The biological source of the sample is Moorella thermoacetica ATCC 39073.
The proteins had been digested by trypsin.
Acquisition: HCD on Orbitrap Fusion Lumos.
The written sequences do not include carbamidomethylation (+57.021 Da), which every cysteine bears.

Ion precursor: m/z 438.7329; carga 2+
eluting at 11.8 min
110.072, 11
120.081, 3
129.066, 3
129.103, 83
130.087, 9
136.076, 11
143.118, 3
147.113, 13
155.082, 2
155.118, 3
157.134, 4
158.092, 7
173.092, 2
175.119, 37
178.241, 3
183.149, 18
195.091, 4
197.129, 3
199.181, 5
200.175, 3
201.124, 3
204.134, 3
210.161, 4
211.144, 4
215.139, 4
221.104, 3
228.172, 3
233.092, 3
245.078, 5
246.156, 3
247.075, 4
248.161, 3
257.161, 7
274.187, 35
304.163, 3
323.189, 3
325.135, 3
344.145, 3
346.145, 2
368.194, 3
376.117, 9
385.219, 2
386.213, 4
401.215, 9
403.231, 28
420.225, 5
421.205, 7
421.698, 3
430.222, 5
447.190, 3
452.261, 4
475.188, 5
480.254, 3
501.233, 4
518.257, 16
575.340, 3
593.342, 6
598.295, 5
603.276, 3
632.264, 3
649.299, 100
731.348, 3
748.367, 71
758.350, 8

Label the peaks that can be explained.
y1 +R 175.119
y2 +V 274.187
y3 +E 403.231
y4 +D 518.257
y5 +M 649.299
y6 +V 748.367
b2 +KV 228.172
b5 +MDE 603.276
y1-17 158.092
y2-17 257.161
y3-18 385.219
y4-17 501.233
b2-18 210.161
b2-17 211.144
a2 200.175
parent-17(2+) 430.222
internal-DE 245.078
internal-MD 247.075
internal-DEV 344.145
internal-VMD 346.145
internal-MDE 376.117
internal-VMDE 475.188

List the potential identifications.
KVMDEVR
Estimated confidence: 0.99
Also possible: none found